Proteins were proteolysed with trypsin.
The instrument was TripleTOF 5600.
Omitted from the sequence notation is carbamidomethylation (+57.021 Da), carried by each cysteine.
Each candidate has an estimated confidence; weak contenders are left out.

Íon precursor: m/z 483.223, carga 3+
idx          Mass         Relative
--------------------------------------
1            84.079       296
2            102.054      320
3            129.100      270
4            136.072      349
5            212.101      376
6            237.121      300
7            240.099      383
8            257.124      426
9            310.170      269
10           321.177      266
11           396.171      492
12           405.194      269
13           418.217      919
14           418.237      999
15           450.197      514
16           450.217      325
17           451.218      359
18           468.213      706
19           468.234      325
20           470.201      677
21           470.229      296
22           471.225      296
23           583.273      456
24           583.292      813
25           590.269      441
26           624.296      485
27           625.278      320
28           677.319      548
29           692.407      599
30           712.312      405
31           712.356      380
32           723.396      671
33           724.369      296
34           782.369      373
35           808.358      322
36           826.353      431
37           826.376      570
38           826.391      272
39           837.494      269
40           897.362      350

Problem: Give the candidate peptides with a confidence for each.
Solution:
1) QQPNPGNELCYK	high, 99%

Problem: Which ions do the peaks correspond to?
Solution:
y4 583.292
b4 468.213
y3 470.201
y6 826.376
b2 257.124
b2-NH3 240.099
b4-H2O 450.217
y6-H2O 808.358
E immonium 102.054
K-NH3 immonium 84.079
y1-H2O 129.100
y2 310.170

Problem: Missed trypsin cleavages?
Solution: None were missed.